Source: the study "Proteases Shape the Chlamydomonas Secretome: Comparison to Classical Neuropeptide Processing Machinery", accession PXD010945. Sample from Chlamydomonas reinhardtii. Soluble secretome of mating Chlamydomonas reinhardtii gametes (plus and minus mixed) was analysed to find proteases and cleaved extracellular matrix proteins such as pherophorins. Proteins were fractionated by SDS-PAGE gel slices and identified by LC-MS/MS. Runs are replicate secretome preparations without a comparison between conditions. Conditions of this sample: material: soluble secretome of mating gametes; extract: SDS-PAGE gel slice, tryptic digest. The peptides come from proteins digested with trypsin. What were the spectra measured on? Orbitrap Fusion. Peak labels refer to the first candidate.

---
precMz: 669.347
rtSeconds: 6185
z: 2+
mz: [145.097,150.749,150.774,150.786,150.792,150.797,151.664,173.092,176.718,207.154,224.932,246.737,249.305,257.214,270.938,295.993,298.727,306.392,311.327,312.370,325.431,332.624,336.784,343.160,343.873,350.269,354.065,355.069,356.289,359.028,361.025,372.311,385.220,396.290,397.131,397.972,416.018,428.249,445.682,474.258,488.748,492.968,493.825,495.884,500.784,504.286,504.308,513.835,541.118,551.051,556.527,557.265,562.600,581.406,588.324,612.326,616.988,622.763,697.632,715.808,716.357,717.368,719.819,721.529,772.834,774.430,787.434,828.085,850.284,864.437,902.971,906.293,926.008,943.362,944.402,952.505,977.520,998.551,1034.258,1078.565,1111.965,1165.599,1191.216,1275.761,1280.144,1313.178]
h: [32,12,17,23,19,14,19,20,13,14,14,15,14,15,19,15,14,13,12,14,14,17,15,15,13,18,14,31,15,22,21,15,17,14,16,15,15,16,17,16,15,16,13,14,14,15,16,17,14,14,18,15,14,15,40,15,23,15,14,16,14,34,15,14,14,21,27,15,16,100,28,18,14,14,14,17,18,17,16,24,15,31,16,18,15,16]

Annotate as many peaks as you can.
y6 (864.437) | y4 (588.324) | y5 (717.368) | a2 (145.097) | y9 (1165.599) | y8 (1078.565) | b2 (173.092) | y7 (977.520) | y3-NH3 (385.220) | b5 (474.258) | b4-H2O (343.160)

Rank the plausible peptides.
1. TASTLFEWVQR: 99%

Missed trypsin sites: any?
No.